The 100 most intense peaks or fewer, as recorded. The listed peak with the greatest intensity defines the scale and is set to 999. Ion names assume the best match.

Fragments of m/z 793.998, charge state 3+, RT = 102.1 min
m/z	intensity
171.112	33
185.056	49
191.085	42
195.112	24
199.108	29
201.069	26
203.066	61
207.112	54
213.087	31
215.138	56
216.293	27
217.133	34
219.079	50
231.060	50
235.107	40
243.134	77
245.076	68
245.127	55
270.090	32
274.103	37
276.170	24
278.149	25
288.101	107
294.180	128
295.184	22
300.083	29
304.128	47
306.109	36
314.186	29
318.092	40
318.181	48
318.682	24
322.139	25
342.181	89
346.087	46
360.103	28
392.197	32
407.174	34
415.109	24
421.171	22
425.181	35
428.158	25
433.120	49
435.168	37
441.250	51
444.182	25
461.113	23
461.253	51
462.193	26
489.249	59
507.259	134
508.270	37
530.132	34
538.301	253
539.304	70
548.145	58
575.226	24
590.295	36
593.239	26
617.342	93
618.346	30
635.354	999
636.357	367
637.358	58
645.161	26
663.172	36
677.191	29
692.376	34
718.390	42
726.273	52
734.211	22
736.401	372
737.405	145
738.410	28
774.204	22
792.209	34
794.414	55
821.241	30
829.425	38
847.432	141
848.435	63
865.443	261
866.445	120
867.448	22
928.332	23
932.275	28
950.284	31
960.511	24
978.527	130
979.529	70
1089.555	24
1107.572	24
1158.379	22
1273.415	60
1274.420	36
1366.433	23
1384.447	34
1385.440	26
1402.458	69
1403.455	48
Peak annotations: 294.180 = y2, 441.250 = y3, 538.301 = y4, 635.354 = y5, 318.181 = y5 2+, 736.401 = y6, 865.443 = y7, 978.527 = y8, 1107.572 = y9, 219.079 = b2, 306.109 = b3, 726.273 = b7, 928.332 = b9, 1158.379 = b11, 1273.415 = b12, 1402.458 = b13, 276.170 = y2-H2O, 718.390 = y6-H2O, 847.432 = y7-H2O, 960.511 = y8-H2O, 1089.555 = y9-H2O, 201.069 = b2-H2O, 288.101 = b3-H2O, 435.168 = b4-H2O, 593.239 = b6-H2O, 1384.447 = b13-H2O, 191.085 = a2, 171.112 = internal TP-CO, 185.056 = internal DS-H2O, 195.112 = internal PP, 199.108 = internal TP, 203.066 = internal DS, 207.112 = internal SF-CO, 215.138 = internal EL-CO, 217.133 = internal PF-CO, 231.060 = internal DD, 235.107 = internal SF, 243.134 = internal EL, 245.076 = internal DE, 245.127 = internal PF, 274.103 = internal SAD, 300.083 = internal DSD-H2O, 304.128 = internal SSF-H2O, 318.092 = internal DSD, 322.139 = internal SSF, 342.181 = internal PPF, 346.087 = internal DDD, 360.103 = internal DDE, 392.197 = internal PFF, 421.171 = internal FSAD, 433.120 = internal DSDD, 461.113 = internal DDDD, 489.249 = internal PPFF, 295.184 = y2 iso1, 318.682 = y5 2+ iso1, 539.304 = y4 iso1, 636.357 = y5 iso1, 637.358 = y5 iso2, 737.405 = y6 iso1, 738.410 = y6 iso2, 848.435 = y7-H2O iso1, 866.445 = y7 iso1, 867.448 = y7 iso2, 979.529 = y8 iso1, 1274.420 = b12 iso1, 1385.440 = b13-H2O iso1, 1403.455 = b13 iso1
Plausible peptides: {"MSSFSADSDDDDELETPPFFK": "99%"}
PTMs: none | Molecular formula: C103H146N22O41S | Calculated mass: 2378.9737 Da | Explained intensity: 81% | Backbone bonds with an ion: 13 of 20 | Protein match: Cell division protein FtsZ (ftsZ, A0AAX1K0U4) | Location: 412-432 | Measured neutral mass: 2378.972 Da

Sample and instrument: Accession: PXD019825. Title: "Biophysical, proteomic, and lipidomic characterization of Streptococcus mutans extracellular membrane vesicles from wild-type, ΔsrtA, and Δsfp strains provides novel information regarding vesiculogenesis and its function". Origin (species): Streptococcus mutans serotype C. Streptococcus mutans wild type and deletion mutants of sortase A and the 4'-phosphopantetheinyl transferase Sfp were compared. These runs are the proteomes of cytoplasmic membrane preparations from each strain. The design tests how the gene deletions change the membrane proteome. Sample details: material: cytoplasmic membrane; medium: Terleckyj defined medium; genotype: srtA deletion. Protease for the digest: trypsin. MS/MS acquired on Q Exactive HF.